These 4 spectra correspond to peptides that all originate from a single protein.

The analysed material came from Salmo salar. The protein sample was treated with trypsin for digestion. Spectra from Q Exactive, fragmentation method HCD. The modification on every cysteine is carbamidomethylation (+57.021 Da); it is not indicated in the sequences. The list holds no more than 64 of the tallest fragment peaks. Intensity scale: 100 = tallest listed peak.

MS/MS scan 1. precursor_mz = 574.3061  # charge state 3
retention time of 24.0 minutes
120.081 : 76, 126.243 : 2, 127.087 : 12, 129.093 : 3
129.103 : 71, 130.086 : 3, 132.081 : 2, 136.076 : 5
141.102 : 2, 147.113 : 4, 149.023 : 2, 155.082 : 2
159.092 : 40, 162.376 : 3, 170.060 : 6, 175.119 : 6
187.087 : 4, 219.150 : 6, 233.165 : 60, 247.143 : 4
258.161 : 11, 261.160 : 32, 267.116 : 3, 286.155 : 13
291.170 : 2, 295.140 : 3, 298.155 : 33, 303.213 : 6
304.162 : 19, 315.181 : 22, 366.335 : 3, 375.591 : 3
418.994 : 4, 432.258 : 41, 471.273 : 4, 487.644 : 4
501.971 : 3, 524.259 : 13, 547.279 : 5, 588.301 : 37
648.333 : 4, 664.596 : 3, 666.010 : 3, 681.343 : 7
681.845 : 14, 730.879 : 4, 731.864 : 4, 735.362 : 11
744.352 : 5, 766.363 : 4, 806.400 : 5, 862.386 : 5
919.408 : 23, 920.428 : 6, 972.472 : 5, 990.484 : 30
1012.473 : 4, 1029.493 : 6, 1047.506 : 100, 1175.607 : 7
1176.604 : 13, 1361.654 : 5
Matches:
1. IFVWKGPSASTDERK (confidence 0.99)
Peak labels: 120.081 imm F, 127.087 internal GP-CO, 129.103 y1-H2O, 130.086 y1-NH3, 147.113 y1, 155.082 internal GP, 159.092 imm W, 219.150 internal FV-CO, 233.165 a2, 247.143 internal FV, 258.161 internal VW-CO, 261.160 b2, 286.155 internal VW, 303.213 y2, 315.181 internal WK, 432.258 y3, 471.273 internal VWKG, 524.259 y10++, 547.279 y4, 588.301 y11++, 648.333 y5, 681.343 y12++, 730.879 y13++, 735.362 y6, 806.400 y7, 972.472 y9-H2O, 990.484 y9, 1029.493 y10-H2O, 1047.506 y10, 1175.607 y11

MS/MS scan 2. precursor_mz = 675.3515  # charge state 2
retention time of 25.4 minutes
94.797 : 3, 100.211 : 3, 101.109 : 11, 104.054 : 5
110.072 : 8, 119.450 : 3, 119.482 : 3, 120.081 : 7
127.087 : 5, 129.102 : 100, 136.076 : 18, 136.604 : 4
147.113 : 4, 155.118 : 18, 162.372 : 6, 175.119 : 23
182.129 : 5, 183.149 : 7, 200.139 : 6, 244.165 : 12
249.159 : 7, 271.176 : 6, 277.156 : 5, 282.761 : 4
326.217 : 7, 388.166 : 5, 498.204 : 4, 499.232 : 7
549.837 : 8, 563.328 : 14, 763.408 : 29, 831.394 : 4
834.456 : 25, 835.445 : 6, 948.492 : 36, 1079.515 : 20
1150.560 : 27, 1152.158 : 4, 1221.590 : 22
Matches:
1. KAAMNAAEQFIR (confidence 0.99)
Peak labels: 101.109 a1, 104.054 imm M, 120.081 imm F, 175.119 y1, 182.129 b2-H2O, 200.139 b2, 271.176 b3, 388.166 internal AAMN, 499.232 b5-NH3, 563.328 y4, 763.408 y6, 834.456 y7, 948.492 y8, 1079.515 y9, 1150.560 y10, 1221.590 y11

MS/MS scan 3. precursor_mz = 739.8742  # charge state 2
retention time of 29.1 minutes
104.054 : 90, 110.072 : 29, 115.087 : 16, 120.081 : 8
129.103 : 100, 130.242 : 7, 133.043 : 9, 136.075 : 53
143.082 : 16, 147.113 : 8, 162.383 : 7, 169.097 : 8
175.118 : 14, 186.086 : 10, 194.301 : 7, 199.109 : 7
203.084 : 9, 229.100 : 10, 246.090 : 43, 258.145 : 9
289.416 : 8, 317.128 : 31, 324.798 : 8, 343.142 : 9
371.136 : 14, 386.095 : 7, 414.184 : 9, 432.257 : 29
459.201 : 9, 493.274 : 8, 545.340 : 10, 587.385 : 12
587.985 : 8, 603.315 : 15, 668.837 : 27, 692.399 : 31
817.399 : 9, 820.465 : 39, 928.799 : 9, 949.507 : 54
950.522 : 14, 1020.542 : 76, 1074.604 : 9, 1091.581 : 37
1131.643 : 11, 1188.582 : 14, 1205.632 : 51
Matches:
1. AAMNAAEQFIREK (confidence 0.99)
Peak labels: 104.054 imm M, 115.087 a2, 120.081 imm F, 129.103 y1-H2O, 143.082 b2, 147.113 y1, 186.086 internal NA, 203.084 internal AM, 246.090 internal MN, 258.145 y2-H2O, 317.128 internal AMN, 371.136 b4-NH3, 432.257 y3, 459.201 b5, 545.340 y4, 603.315 y10++, 668.837 y11++, 692.399 y5, 820.465 y6, 949.507 y7, 1020.542 y8, 1091.581 y9, 1205.632 y10

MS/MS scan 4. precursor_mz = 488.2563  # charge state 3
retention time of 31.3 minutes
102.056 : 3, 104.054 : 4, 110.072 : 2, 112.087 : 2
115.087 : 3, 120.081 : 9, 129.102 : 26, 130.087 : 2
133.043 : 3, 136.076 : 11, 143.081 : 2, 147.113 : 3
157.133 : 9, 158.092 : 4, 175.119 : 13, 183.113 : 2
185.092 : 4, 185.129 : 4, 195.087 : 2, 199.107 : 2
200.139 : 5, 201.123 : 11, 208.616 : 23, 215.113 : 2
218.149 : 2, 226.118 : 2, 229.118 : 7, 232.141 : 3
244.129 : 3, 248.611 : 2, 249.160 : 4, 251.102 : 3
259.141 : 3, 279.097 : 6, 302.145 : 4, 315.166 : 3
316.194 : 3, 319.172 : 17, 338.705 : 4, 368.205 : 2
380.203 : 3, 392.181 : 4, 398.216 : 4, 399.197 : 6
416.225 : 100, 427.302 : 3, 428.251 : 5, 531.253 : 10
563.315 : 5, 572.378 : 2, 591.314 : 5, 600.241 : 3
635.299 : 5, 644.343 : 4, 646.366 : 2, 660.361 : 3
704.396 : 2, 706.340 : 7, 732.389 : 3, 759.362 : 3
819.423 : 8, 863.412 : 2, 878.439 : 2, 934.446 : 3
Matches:
1. IAKDYLDLDPSGR (confidence 0.99)
Peak labels: 112.087 imm R-NH3, 136.076 imm Y, 157.133 a2, 158.092 y1-NH3, 175.119 y1, 185.092 internal PS, 185.129 b2, 200.139 internal AK, 201.123 internal LD-CO, 208.616 y4++, 215.113 y2-NH3, 229.118 internal LD, 232.141 y2, 244.129 internal KD, 251.102 internal DY-CO, 279.097 internal DY, 302.145 y3-NH3, 315.166 internal AKD, 319.172 y3, 392.181 internal DYL, 398.216 y4-H2O, 399.197 y4-NH3, 416.225 y4, 428.251 b4, 531.253 y5, 563.315 a5, 591.314 b5, 704.396 b6, 759.362 y7, 819.423 b7

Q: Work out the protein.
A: Gelsolin (LOC106584171, A0A1S3PAL0).

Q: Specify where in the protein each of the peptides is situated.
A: IFVWKGPSASTDERK (285-299), KAAMNAAEQFIR (299-310), AAMNAAEQFIREK (300-312), IAKDYLDLDPSGR (667-679).

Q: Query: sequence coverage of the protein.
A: 41 of 720 residues; coverage 6%.